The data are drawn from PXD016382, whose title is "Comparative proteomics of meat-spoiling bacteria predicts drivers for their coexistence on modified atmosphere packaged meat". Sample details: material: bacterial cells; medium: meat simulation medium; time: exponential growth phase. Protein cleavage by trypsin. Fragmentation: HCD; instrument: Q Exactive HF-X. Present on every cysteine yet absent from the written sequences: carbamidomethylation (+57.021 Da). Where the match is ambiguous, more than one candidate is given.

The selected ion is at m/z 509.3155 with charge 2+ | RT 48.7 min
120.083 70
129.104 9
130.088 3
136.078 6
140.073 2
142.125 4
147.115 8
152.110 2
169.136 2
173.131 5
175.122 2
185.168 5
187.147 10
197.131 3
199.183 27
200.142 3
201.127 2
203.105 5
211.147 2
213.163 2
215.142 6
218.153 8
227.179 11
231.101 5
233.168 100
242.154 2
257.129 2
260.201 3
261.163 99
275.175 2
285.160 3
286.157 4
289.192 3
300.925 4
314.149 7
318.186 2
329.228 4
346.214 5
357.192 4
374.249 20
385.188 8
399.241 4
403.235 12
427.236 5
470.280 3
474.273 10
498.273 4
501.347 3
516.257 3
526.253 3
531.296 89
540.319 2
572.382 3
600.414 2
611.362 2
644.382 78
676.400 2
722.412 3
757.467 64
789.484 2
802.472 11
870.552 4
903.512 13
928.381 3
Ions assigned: 147.115 y(1)+ +K; 218.153 y(2)+ +A; 289.192 y(3)+ +A; 346.214 y(4)+ +G; 403.235 y(5)+ +G; 474.273 y(6)+ +A; 531.296 y(7)+ +G; 644.382 y(8)+ +I; 757.467 y(9)+ +I; 870.552 y(10)+ +L; 261.163 b(2)+ +FL; 374.249 b(3)+ +I; 129.104 y(1)-H2O+; 130.088 y(1)-NH3+; 200.142 y(2)-H2O+; 201.127 y(2)-NH3+; 233.168 a(2)+; 199.183 internal-LI-CO; 227.179 internal-LI; 242.154 internal-IGA; 257.129 internal-AGGA; 120.083 imm. F
Putative peptide: FLIIGAGGAAK
Estimated probability: 0.99
Modifications: none; Calculated monoisotopic mass: 1016.6019 Da; Precursor mass error: +14.3 ppm; Share of listed intensity explained: 79%; Bond coverage: 10 of 10; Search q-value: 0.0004; From protein: Shikimate dehydrogenase (NADP(+)) (aroE, A0A1D2LAQ0); Position in protein: 123-133; Taxon: Brochothrix thermosphacta; Residues the ladder does not order: none